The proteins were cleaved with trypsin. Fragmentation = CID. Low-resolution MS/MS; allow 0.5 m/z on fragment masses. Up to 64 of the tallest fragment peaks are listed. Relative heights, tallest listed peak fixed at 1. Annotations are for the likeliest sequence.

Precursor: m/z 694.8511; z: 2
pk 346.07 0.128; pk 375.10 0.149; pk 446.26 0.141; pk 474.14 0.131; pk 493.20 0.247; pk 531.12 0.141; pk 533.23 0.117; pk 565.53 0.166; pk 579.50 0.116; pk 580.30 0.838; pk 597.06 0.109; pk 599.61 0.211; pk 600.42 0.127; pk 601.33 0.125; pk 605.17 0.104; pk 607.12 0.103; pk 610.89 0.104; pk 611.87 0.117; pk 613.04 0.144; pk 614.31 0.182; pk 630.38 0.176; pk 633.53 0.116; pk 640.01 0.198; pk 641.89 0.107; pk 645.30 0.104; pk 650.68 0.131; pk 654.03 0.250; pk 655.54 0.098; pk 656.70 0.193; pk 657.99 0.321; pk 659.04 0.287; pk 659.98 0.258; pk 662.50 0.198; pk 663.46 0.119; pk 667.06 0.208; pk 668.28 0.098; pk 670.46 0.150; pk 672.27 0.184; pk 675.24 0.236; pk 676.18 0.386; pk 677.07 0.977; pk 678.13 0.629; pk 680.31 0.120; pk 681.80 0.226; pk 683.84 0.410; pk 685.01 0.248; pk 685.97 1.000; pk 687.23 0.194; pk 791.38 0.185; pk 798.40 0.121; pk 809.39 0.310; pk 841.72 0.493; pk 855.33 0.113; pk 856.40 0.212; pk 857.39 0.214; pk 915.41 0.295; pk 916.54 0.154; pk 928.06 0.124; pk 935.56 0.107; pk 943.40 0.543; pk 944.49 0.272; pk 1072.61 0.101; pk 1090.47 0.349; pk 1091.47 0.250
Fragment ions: 346.07: y4, 493.20: y5 +F, 580.30: y6 +S, 856.40: y8 +YI, 943.40: y9 +S, 1090.47: y10 +F, 645.30: y13 2+ +AGA, 446.26: b5, 533.23: b6 +S, 809.39: b8 +YI, 791.38: b8-H2O, 685.97: p-H2O 2+, 944.49: y9 13C, 1091.47: y10 13C
Sequence: VAGAFSYISFGGGR - 0.99
Modifications: none
Monoisotopic mass: 1387.6884 Da
Share of listed intensity explained: 31%
Cleavages seen: 7 of 13
Residues the ladder does not order: A2-A4, Y7-I8, G11-R14